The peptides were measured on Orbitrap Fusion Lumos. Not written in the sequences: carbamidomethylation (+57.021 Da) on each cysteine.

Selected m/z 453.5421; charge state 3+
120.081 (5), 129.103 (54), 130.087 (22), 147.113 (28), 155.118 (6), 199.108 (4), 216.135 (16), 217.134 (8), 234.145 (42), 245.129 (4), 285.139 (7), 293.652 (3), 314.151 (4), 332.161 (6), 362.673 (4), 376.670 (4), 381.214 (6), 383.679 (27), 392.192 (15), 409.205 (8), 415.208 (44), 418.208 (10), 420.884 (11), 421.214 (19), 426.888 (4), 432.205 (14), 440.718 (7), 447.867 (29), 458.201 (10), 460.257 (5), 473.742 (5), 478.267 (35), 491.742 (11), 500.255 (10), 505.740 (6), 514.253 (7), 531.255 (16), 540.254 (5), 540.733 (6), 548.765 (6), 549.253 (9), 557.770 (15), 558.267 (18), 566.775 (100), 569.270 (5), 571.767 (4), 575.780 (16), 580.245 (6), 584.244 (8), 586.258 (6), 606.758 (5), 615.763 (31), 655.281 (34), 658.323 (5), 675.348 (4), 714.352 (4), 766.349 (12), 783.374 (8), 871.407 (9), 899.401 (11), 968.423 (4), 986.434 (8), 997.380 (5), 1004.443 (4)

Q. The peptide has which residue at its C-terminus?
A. Residue: lysine (K).

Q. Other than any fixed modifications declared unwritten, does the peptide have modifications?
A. Yes. Reportable: phosphorylation on S7.

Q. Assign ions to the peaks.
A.
120.081  immonium F
129.103  y1-18
130.087  y1-17
147.113  y1
216.135  y2-18
217.134  internal PF-28
234.145  y2
245.129  internal PF
285.139  b5-17^2
293.652  b5^2
314.151  internal PFS-18
332.161  internal PFS
381.214  y3
392.192  b7-98^2
420.884  prec-98^3
440.718  b8-98^2
447.867  prec-17^3
458.201  internal ADRD
460.257  y4-18
473.742  y8-98^2
478.267  y4
514.253  b9-98^2
531.255  y9-98^2
557.770  b10-98^2
558.267  b10-98^2 M+1
566.775  y10-98^2
569.270  b5-17
580.245  y9^2
606.758  b10^2
615.763  y10^2
675.348  y6-98
714.352  b6
783.374  b7-98

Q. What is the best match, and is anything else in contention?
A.
1. KADRDQS(+79.97)PFSK - 0.99

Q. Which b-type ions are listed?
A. b5, b6 and b10.